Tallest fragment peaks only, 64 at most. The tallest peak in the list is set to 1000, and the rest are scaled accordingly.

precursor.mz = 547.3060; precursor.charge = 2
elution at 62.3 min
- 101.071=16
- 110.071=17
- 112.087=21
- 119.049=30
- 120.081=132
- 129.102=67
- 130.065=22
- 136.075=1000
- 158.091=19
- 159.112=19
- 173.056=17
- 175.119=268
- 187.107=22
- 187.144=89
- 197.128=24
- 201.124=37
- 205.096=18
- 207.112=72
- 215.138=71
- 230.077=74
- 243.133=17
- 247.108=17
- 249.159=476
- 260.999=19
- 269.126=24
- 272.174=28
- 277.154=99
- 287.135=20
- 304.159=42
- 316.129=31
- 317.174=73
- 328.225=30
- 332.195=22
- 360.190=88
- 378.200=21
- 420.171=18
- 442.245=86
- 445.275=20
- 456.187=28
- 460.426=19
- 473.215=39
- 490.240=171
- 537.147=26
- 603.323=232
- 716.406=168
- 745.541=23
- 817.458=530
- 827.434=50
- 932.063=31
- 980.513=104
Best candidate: LYTLIWER
Certainty: high
Elemental formula: C53H80N12O13; Monoisotopic mass: 1092.5968 Da; Precursor error: +0.6 ppm; Bonds covered: 7 of 7; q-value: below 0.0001; Order taken from the database: none
Peak annotations: imm(Y) (136.075); y6 (817.458); a2 (249.159); y1 (175.119); y4 (603.323); y3 (490.240); y5 (716.406); y7 (980.513); b2 (277.154); TL-CO internal (187.144); b3-H2O (360.190); TL internal (215.138); y2 (304.159); y3-NH3 (473.215); WE internal (316.129); TLI internal (328.225); TL-H2O internal (197.128); b3 (378.200); imm(R-NH3) (112.087); y2-NH3 (287.135); y1-NH3 (158.091)

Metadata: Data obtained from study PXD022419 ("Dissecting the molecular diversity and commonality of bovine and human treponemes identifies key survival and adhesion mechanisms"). Sample conditions: material: cell pellet. Proteins were digested with trypsin. MS used: Q Exactive.